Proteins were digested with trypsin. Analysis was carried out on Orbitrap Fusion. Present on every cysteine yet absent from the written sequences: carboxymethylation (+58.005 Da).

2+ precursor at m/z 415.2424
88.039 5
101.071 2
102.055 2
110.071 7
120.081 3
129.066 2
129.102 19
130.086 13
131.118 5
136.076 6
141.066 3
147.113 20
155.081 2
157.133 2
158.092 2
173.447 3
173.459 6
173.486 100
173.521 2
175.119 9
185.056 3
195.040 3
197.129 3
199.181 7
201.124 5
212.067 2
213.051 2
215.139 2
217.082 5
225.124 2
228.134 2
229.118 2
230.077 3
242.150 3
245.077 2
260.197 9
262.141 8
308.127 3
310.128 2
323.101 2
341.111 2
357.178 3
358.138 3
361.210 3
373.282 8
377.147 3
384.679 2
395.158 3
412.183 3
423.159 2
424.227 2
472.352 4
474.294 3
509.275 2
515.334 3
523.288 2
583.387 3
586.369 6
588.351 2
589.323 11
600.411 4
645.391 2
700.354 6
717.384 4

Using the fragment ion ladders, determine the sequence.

Precursor record: m/z 415.2424 | charge 2+ | neutral mass 828.470 Da.

From the C-terminus, the y series, with water plus one proton (19.018) as its origin:
y1 147.113: +128.095 = K
y2 260.197: +113.084 = L/I
y3 373.282: +113.085 = L/I
y4 472.352: +99.070 = V
y5 600.411: +128.059 = Q
Final y -> MH+: 229.07 = possibly D + N (order not shown)

In the b series, reading runs from the N-terminus and begins at a proton (1.007):
b2 230.077: +229.070 = possibly D + N (order not shown)
b3 358.138: +128.061 = Q

Partial sequence: (229.070 Da)QVLLK. Read L as L or I.

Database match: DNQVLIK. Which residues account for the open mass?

The gap of 229.070 is DN, calculated 229.070.
Calculated mass 828.471 Da; observed 828.470 Da.

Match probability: 95%
Interpreted peaks: 147.113 = y1, 129.102 = y1-H2O, 130.086 = y1-NH3, 260.197 = y2, 373.282 = y3, 88.039 = a1, 472.352 = y4, 600.411 = y5, 358.138 = b3, 583.387 = y5-NH3, 230.077 = b2, 341.111 = b3-NH3, 101.071 = immonium Q, 213.051 = b2-NH3, 212.067 = b2-H2O